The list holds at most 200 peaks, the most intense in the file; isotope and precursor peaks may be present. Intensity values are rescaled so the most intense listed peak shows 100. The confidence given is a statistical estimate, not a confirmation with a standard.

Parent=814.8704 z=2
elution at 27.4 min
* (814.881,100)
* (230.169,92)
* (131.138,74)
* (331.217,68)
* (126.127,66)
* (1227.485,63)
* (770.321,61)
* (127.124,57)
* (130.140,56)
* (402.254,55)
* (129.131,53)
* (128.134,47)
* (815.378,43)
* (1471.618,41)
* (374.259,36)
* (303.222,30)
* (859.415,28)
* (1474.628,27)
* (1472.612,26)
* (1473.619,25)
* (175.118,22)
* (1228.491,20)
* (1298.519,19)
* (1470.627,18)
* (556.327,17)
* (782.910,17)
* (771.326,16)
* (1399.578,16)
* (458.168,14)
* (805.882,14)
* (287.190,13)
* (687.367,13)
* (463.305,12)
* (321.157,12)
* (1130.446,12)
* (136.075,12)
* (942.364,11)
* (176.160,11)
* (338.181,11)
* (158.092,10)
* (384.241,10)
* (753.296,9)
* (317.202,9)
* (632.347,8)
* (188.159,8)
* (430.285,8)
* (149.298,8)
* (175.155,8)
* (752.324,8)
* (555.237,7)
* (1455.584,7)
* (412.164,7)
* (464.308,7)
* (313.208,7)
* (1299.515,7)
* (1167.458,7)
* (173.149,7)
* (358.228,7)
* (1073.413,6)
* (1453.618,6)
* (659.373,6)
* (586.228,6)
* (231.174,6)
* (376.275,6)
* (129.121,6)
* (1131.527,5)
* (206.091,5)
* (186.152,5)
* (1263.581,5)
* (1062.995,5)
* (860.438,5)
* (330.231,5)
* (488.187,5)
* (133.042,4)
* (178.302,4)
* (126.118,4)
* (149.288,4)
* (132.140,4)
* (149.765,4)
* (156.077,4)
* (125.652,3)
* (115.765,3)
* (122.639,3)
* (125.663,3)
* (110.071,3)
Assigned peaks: 126.118: tag reporter | 126.127: tag reporter | 127.124: tag reporter | 128.134: tag reporter | 129.131: tag reporter | 130.140: tag reporter | 131.138: tag reporter | 132.140: tag reporter M+1 | 133.042: imm. C(cam) | 136.075: imm. Y | 158.092: y1-NH3 | 175.118: y1 | 230.169: intact tag | 231.174: intact tag M+1 | 303.222: a1 | 321.157: y2-NH3 | 331.217: b1 | 338.181: y2 | 374.259: a2 | 384.241: b2-H2O | 402.254: b2 | 458.168: int. PGMGD | 555.237: y4 | 556.327: b4 | 586.228: int. PGMGDQ | 659.373: a5 | 687.367: b5 | 753.296: y6-NH3 | 770.321: y6 | 771.326: y6 M+1 | 859.415: b7 | 942.364: y8 | 1073.413: y9 | 1131.527: b10 | 1227.485: y11 | 1228.491: y11 M+1 | 1298.519: y12 | 1299.515: y12 M+1
Putative peptide: (+229.16)-TAPGMGDQSGC(+57.02)YR (prob. 0.99)
Monoisotopic mass: 1627.7286 Da
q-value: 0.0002
Neutral mass: 1627.726 Da

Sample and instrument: The study covers Homo sapiens and Mus musculus. Recorded for this sample: method: TMT isobaric labelling, high pH reversed-phase fractionation, nanoLC-MS/MS DDA; fraction: fraction 7. Enzyme used for proteolysis: trypsin. Spectra were acquired by HCD fragmentation.